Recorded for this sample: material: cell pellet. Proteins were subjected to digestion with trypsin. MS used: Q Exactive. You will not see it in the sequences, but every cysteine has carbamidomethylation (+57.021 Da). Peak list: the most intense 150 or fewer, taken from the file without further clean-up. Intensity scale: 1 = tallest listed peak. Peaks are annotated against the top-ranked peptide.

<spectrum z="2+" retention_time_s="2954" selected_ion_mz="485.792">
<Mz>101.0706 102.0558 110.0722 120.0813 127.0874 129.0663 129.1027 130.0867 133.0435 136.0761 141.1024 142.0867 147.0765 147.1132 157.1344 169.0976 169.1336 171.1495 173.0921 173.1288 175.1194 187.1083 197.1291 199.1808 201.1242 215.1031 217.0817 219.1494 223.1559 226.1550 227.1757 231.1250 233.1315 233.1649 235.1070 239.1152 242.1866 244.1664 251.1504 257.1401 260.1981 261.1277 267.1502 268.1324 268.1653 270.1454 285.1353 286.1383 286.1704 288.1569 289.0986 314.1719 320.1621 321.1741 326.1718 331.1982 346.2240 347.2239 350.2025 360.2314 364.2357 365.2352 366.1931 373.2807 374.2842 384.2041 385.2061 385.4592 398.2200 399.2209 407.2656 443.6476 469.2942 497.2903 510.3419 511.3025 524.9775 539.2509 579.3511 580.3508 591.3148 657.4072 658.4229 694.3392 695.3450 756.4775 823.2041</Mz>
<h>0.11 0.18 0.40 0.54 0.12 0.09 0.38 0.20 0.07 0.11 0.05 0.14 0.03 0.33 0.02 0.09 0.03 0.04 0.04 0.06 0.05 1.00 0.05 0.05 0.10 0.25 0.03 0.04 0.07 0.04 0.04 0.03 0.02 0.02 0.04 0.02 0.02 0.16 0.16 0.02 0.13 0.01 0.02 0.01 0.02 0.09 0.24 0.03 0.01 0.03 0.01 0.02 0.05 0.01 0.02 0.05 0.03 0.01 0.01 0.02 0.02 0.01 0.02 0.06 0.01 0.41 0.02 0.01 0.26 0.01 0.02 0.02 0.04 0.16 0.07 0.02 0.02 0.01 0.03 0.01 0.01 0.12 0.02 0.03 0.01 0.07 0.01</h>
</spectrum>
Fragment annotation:
- 147.1132: y1
- 260.1981: y2
- 373.2807: y3
- 510.3419: y4
- 657.4072: y5
- 756.4775: y6
- 215.1031: b2
- 314.1719: b3
- 129.1027: y1-H2O
- 130.0867: y1-NH3
- 242.1866: y2-H2O
- 187.1083: a2
- 199.1808: int. LL-CO
- 223.1559: int. HL-CO
- 227.1757: int. LL
- 251.1504: int. HL
- 257.1401: int. FH-CO
- 285.1353: int. FH
- 364.2357: int. HLL
- 384.2041: int. VFH
- 398.2200: int. FHL
- 497.2903: int. VFHL
- 511.3025: int. FHLL
- 110.0722: immonium H
- 120.0813: immonium F
- 286.1383: int. FH iso1
- 374.2842: y3 iso1
- 385.2061: int. VFH iso1
- 399.2209: int. FHL iso1
Interpretation: DVVFHLLK
Confidence in the match: 99%
Other candidates: n/a
Chemical formula: C47H75N11O11
Theoretical neutral mass: 969.5648 Da
Cleavages seen: 6 of 7
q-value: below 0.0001
Source protein: AAA domain-containing protein (HMPREF9195_00268, A0AA87NSC0)
Measured neutral mass: 969.569 Da
Stretches of unproven order: D1-V2